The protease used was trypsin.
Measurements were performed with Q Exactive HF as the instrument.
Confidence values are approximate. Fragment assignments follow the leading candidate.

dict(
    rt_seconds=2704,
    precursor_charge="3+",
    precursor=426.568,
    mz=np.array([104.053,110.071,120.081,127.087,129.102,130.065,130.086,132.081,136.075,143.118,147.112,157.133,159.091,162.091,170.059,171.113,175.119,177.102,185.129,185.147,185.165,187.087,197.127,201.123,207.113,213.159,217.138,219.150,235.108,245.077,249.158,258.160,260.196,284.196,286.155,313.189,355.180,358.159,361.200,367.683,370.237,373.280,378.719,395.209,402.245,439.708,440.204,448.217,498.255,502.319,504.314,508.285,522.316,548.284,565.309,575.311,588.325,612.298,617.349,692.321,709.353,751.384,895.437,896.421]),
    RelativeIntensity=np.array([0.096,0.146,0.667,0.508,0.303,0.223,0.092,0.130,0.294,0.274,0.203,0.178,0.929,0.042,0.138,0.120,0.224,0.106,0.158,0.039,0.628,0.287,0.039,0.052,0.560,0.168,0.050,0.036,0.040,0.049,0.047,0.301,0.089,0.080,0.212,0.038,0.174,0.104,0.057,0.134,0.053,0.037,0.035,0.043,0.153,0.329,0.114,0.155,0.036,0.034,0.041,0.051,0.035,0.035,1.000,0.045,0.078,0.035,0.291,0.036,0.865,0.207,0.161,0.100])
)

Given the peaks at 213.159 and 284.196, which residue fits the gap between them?
The match is alanine (A): gap 71.037, residue mass 71.037.

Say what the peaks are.
y1 = 175.119 | y2 = 361.200 | y3 = 498.255 | y4 = 612.298 | y5 = 709.353 | y5^2 = 355.180 | y6 = 895.437 | y6^2 = 448.217 | b2 = 213.159 | b3 = 284.196 | y5-NH3 = 692.321 | y6-NH3^2 = 439.708 | a2 = 185.165 | H immonium = 110.071 | W immonium = 159.091

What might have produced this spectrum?
VLAVWPNHWR
Chance of being right: 99%

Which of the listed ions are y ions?
y1, y2, y3, y4, y5 and y6.

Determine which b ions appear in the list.
b2 and b3.

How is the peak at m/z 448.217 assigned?
Peak at m/z 448.217, assigned y6^2: the last 6 residues (WPNHWR), charge 2+.